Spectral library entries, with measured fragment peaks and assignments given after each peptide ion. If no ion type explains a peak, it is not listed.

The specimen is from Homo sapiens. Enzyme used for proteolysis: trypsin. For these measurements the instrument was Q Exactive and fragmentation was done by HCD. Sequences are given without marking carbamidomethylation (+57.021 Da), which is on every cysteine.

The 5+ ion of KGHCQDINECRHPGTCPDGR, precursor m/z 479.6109
133.043; 21 (immonium C(cam)) / 155.082; 10 (int(PG)) / 158.093; 7 (y1-NH3) /
175.119; 7 (y1) / 195.088; 10 (int(GH)) / 222.614; 18 (y4++) /
232.141; 100 (y2) / 238.119; 9 (int(PGT-H2O)) / 256.129; 7 (int(PGT)) /
323.183; 7 (b3) / 347.167; 24 (y3) / 355.141; 20 (b6-NH3++) /
363.653; 11 (b6++) / 404.124; 5 (int(CQD)) / 421.186; 6 (y8-H2O++) /
426.208; 6 (y4-H2O) / 427.194; 8 (y4-NH3) / 430.190; 11 (y8++) /
444.221; 89 (y4) / 512.558; 6 (b12+++) / 604.251; 15 (y5) /
691.293; 9 (y17+++) / 699.803; 7 (b11++) / 705.298; 10 (y6) /
709.272; 13 (b6-NH3) / 726.299; 11 (b6) / 759.819; 9 (b12-NH3++) /
762.320; 13 (y7) / 768.333; 8 (b12++)
Match confidence: almost certain, 99%

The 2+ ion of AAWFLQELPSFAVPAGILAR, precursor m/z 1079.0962
159.092; 11 (immonium W) / 175.119; 2 (y1) / 258.106; 2 (int(QE)) /
306.161; 3 (int(WF-CO)) / 329.162; 12 (b3) / 334.153; 3 (int(WF)) /
371.192; 7 (int(LQE)) / 389.220; 4 (int(FLQ)) / 405.192; 3 (int(AWF)) /
448.233; 3 (a4) / 476.229; 9 (b4) / 561.319; 3 (a5) /
589.315; 4 (b5) / 697.436; 29 (y7) / 846.418; 3 (b7) /
867.539; 3 (y9) / 1101.655; 3 (y11) / 1198.695; 100 (y12) /
1311.777; 17 (y13) / 1440.820; 14 (y14) / 1551.863; 3 (y15-NH3) /
1568.875; 10 (y15)
Match confidence: almost certain, 99%

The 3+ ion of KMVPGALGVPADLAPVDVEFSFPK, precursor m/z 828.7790
129.103; 14 (y1-H2O) / 169.097; 12 (int(PA)) / 169.134; 34 (int(VP-CO)) /
197.129; 17 (int(VP)) / 226.119; 11 (int(PGA)) / 244.166; 36 (y2) /
284.124; 94 (int(PAD)) / 312.156; 33 (int(PVD)) / 339.203; 12 (int(PGAL)) /
359.211; 22 (b3) / 391.234; 11 (y3) / 396.224; 14 (int(PGALG)) /
397.207; 17 (int(PADL)) / 411.222; 12 (int(PVDV)) / 468.246; 14 (int(PADLA)) /
478.267; 12 (y4) / 495.294; 37 (int(PGALGV)) / 540.265; 12 (int(PVDVE)) /
582.801; 30 (y10++) / 584.323; 9 (b6) / 625.337; 20 (y5) /
697.409; 10 (b7) / 754.428; 24 (b8) / 825.505; 9 (a9) /
853.497; 86 (b9) / 968.473; 37 (y8) / 1067.540; 17 (y9) /
1136.615; 44 (b12) / 1164.595; 100 (y10) / 1235.637; 15 (y11) /
1320.735; 21 (b14)
Match confidence: almost certain, 99%

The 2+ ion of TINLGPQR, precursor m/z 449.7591
158.092; 1 (y1-NH3) / 175.119; 9 (y1) / 187.144; 100 (a2) /
200.139; 5 (int(IN-CO)) / 215.139; 16 (b2) / 226.118; 1 (int(PQ)) /
228.135; 3 (int(IN)) / 329.182; 6 (b3) / 383.204; 3 (y3-NH3) /
400.230; 5 (y3) / 440.225; 5 (y4-NH3) / 457.252; 25 (y4) /
553.310; 1 (y5-NH3) / 570.336; 12 (y5) / 667.351; 8 (y6-NH3) /
684.378; 55 (y6)
Match confidence: almost certain, 99%